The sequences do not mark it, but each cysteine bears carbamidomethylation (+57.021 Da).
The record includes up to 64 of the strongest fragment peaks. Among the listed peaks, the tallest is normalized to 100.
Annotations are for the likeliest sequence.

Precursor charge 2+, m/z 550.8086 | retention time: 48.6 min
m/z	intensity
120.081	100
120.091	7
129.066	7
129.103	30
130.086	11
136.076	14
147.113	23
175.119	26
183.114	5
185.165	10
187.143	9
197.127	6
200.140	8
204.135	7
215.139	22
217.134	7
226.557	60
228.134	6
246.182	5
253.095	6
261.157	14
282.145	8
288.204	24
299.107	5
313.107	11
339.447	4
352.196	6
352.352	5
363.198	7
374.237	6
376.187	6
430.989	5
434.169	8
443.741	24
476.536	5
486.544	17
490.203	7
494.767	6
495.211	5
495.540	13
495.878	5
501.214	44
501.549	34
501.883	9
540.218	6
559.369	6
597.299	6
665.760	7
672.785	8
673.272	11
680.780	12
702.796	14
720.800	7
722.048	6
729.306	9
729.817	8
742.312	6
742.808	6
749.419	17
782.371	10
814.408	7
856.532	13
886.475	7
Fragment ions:
- y1 +K, 147.113
- y2 +G, 204.135
- y3 +G, 261.157
- y4 +I, 374.237
- y7 +DIF, 749.419
- y8 +H, 886.475
- y8^2+, 443.741
- b2 +LT, 215.139
- b3 +H, 352.196
- y1-H2O, 129.103
- y1-NH3, 130.086
- b2-H2O, 197.127
- a2, 187.143
- internal IGG, 228.134
- internal DIF, 376.187
- immonium F, 120.081
Proposed peptide: LTHDIFIGGK (0.99)
PTMs: none | Elemental formula: C51H81N13O14 | Calculated mass: 1099.6026 Da | Mass error: +0.0 ppm | Backbone bonds with an ion: 6 of 9 | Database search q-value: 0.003 | Measured neutral mass: 1099.603 Da | Stretches of unproven order: L1-T2, D4-F6

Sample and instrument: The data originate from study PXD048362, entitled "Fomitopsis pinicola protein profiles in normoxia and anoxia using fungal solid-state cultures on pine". Sample from Fomitopsis pinicola. The digest was prepared with trypsin. Measured on Orbitrap Exploris 480.